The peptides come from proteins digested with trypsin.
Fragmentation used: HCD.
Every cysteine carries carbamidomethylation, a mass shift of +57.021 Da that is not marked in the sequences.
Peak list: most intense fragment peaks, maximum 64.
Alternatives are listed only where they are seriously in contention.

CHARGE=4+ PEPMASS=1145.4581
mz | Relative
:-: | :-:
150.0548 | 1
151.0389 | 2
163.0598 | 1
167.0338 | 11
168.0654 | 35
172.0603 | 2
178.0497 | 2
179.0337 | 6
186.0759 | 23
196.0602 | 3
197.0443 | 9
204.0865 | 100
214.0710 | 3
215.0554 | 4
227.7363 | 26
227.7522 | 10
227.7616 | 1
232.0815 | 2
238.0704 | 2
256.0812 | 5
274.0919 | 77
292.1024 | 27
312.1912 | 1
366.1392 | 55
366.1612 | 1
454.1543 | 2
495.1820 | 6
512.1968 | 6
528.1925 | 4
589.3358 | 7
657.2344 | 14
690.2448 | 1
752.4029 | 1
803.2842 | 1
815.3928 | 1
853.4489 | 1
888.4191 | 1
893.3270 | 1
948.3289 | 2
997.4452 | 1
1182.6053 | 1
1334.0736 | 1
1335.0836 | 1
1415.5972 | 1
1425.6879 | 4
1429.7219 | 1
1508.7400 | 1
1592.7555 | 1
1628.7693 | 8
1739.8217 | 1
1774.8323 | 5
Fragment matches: 168.0654 [ox HexNAc-2H2O], 186.0759 [ox HexNAc-H2O], 204.0865 [ox HexNAc], 274.0919 [ox NeuAc-H2O], 292.1024 [ox NeuAc], 312.1912 [internal PLT], 366.1392 [ox HexHexNAc], 512.1968 [ox HexHexNAcFuc], 528.1925 [ox Hex2HexNAc], 589.3358 [y5+], 657.2344 [ox HexHexNAcNeuAc], 752.4029 [y6+], 853.4489 [y7+], 997.4452 [Y3++], 1182.6053 [y10+], 1425.6879 [Y0+], 1628.7693 [Y1+], 1774.8323 [Y1+Fuc+]
Putative peptide: NESLETYPLTMK with an N-glycan of about 3153 Da, composition not settled (confidence 0.90)